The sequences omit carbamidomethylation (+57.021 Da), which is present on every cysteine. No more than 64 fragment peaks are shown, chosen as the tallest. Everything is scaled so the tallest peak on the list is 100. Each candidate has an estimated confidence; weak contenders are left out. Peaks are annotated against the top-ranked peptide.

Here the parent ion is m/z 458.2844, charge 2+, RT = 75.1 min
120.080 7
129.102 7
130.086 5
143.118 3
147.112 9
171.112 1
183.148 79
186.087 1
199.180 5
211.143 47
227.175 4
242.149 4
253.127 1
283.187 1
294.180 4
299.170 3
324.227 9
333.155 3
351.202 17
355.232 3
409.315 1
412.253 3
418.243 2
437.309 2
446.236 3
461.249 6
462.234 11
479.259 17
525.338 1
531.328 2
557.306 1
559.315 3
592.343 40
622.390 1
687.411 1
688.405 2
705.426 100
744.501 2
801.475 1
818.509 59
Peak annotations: y1 147.112; y2 294.180; y3 351.202; y4 479.259; y5 592.343; y6 705.426; y7 818.509; b2 211.143; b3 324.227; b4 437.309; b6 622.390; y1-H2O 129.102; y1-NH3 130.086; y4-H2O 461.249; y4-NH3 462.234; y6-NH3 688.405; a2 183.148; a4 409.315; int QG 186.087; int LI-CO 199.180; int LI 227.175; int IQ 242.149; int IQG 299.170; int QGF 333.155; int IIQ 355.232; int IIQG 412.253; int IQGF 446.236; imm F 120.080
Call: PLIIQGFK
Confidence: secure, 99%
Lower-ranked matches: none close
Mods: none | Molecular formula: C45H74N10O10 | Theoretical neutral mass: 914.5589 Da | Error: -5.1 ppm | Bonds covered: 7 of 7 | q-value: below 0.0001

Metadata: This one is from Homo sapiens. Conditions of this sample: material: colon biopsy tissue; clinical group: severe ulcerative colitis; treatment: none (no infliximab history). Digest: trypsin. Instrument used: Orbitrap Exploris 480. Fragmentation used: HCD.